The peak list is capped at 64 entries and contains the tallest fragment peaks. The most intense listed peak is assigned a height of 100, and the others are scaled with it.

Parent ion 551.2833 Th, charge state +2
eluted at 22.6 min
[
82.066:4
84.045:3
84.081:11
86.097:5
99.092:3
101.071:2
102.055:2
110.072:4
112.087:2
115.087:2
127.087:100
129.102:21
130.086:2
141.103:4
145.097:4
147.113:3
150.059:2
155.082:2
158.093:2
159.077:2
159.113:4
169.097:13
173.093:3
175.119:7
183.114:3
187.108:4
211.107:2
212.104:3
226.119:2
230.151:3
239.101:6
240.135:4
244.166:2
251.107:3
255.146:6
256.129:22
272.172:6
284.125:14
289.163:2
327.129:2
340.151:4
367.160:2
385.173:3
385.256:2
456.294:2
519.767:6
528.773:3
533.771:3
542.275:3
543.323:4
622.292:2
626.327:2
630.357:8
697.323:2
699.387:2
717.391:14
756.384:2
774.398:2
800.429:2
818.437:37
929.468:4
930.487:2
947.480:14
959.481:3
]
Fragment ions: 175.12 -> y(1) | 272.17 -> y(2) | 385.26 -> y(3) | 456.29 -> y(4) | 543.32 -> y(5) | 630.36 -> y(6) | 717.39 -> y(7) | 818.44 -> y(8) | 947.48 -> y(9) | 155.08 -> b(1) | 284.13 -> b(2) | 385.17 -> b(3) | 158.09 -> y(1)-NH3 | 255.15 -> y(2)-NH3 | 800.43 -> y(8)-H2O | 929.47 -> y(9)-H2O | 367.16 -> b(3)-H2O | 127.09 -> a(1) | 256.13 -> a(2) | 542.28 -> parent-H2O 2+ | 159.08 -> SA internal | 84.05 -> imm E-H2O | 86.10 -> imm L/I | 102.06 -> imm E | 112.09 -> imm R-NH3
Proposed peptides:
1. [Carbamidomethyl]-PETSSSALPR	0.80
Precursor neutral mass: 1100.552 Da

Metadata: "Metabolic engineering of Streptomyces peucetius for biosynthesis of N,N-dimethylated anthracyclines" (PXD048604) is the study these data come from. organism=Streptomyces peucetius subsp. caesius. Digestion was done with trypsin. Tandem mass spectra were obtained on Q Exactive HF by means of HCD fragmentation.